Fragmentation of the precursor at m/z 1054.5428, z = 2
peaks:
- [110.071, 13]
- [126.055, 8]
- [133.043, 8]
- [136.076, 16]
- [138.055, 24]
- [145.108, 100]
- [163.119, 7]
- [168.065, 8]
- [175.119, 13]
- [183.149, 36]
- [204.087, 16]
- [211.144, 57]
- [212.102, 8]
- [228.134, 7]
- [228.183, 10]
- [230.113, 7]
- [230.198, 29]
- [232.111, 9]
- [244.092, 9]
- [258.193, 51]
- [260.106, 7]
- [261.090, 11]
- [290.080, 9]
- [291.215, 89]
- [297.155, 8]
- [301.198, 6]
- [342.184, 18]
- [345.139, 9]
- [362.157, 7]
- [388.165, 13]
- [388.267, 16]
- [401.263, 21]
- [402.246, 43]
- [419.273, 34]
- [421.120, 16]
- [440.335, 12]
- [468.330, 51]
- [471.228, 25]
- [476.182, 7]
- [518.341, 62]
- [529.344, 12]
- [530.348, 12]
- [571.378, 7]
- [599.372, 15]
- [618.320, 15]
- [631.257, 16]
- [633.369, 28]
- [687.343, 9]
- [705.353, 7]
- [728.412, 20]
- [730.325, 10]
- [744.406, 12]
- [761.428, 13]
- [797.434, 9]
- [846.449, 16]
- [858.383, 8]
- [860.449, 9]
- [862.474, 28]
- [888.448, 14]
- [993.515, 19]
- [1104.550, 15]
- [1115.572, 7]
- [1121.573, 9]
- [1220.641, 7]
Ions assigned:
Imm-C(cam) 133.043
whole tag 145.108
int PL-CO 183.149
int PL 211.144
int TQ-H2O 212.102
int VQ 228.134
int TQ 230.113
a1 230.198
int C[Carbamidomethyl]V-CO 232.111
int QD 244.092
b1 258.193
int C[Carbamidomethyl]V 260.106
int ME 261.090
int EC[Carbamidomethyl] 290.080
y1 291.215
int PLM 342.184
int TQD 345.139
int C[Carbamidomethyl]VQ 388.165
y2-H2O 401.263
y2-NH3 402.246
y2 419.273
int MEC[Carbamidomethyl] 421.120
a3 440.335
b3 468.330
int PLME 471.228
int MTQD 476.182
y3 518.341
a4 571.378
b4 599.372
int PLMEC[Carbamidomethyl] 631.257
y4 633.369
b5 728.412
int PLMEC[Carbamidomethyl]V 730.325
y5-NH3 744.406
y5 761.428
a6 860.449
y6 862.474
b6 888.448
y7 993.515
y8-NH3 1104.550
b8 1115.572
y8 1121.573
y9 1220.641
Proposed sequence: [iTRAQ4plex]-LPLMEC[Carbamidomethyl]VQMTQDVQK[iTRAQ4plex]
Confidence: almost certain, 99%
Modifications: an iTRAQ 4-plex tag on the N-terminus, carbamidomethylation on C6 and an iTRAQ 4-plex tag on K15
Formula: C84[13C]6H154N22[15N]2O27S3
Share of listed intensity explained: 80%
Bond coverage: 13 of 14
From protein: ATP-dependent 6-phosphofructokinase, platelet type (Pfkp, Q9WUA3)
Taxon: Mus musculus
Stretches of unproven order: P2-L3

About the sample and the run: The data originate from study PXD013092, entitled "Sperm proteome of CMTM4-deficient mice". Sample from Mus musculus. Sample conditions: material: sperm; itraq mix: Cmtm4 knockout and wild type. Proteolytic enzyme: trypsin. MS/MS acquired on Q Exactive.